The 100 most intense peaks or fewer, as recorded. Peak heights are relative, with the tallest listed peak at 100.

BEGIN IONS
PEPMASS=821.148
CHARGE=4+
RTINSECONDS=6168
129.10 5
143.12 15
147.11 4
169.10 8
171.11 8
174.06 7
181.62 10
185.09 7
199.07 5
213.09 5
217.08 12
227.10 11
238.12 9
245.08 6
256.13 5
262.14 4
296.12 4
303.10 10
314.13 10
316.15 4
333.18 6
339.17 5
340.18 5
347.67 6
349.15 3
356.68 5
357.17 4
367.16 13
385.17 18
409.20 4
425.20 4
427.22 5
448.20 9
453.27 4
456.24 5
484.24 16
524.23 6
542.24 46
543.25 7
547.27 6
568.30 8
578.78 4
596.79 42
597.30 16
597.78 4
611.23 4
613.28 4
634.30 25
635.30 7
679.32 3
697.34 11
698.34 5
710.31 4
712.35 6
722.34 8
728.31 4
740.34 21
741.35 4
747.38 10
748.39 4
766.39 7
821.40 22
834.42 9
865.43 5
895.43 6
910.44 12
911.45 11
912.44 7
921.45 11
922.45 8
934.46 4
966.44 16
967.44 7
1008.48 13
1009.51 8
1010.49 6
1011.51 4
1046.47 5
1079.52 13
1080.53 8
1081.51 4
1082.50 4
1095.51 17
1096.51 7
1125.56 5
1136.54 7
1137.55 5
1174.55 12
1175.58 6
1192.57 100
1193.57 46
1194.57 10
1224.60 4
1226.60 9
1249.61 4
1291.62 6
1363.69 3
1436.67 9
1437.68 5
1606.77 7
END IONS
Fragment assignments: {"147.11": "y1+", "262.14": "y2+", "333.18": "y3+", "448.20": "y4+", "547.27": "y5+", "634.30": "y6+", "747.38": "y7+", "834.42": "y8+", "921.45": "y9+", "1008.48": "y10+", "1095.51": "y11+", "1192.57": "y12+", "596.79": "y12++", "1291.62": "y13+", "171.11": "b2+", "484.24": "b5+", "712.35": "b7+", "910.44": "b9+", "1136.54": "b11+", "1606.77": "b15+", "129.10": "y1-H2O+", "316.15": "y3-NH3+", "409.20": "y8-NH3++", "1174.55": "y12-H2O+", "143.12": "a2+", "456.24": "a5+", "169.10": "PA internal", "185.09": "PS internal", "199.07": "DT-H2O internal", "213.09": "PD internal", "217.08": "DT internal", "227.10": "PE internal", "238.12": "PAS-H2O internal", "245.08": "DE internal", "256.13": "PAS internal", "296.12": "PDT-H2O internal", "314.13": "PDT internal", "340.18": "PEI internal", "385.17": "EPAS internal", "425.20": "PTPE internal", "427.22": "PDTL internal", "453.27": "PEIL internal", "542.24": "PDTLD internal", "568.30": "PEILD internal", "697.34": "PEILDE internal", "543.25": "PDTLD internal isotope", "698.34": "PEILDE internal isotope", "748.39": "y7+ isotope", "911.45": "b9+ isotope", "922.45": "y9+ isotope", "1096.51": "y11+ isotope", "1137.55": "b11+ isotope", "1193.57": "y12+ isotope", "1194.57": "y12+ 2nd isotope"}
First choice: AVPDTLDPTPEILDEPASEVPSSSSISVDADK
Estimated confidence: 99%
Runners-up: none close
Mods: none
Matched intensity: 67%
Cleavages seen: 19 of 31
Neutral mass: 3280.563 Da
Peptide ends: one end was not made by the enzyme
Residues whose order the peaks leave open: A1-V2, P3-T5, L6-D7, P8-T9, P10-E11, I12-E15, P16-E19

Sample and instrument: Taxon: Arabidopsis thaliana. Sample details: genotype: DCS2 overexpression (YFP tag); treatment: immunoprecipitation bait DCS2 (YFP tag). Enzyme: trypsin. Instrument used: Orbitrap Fusion. Fragmentation used: HCD.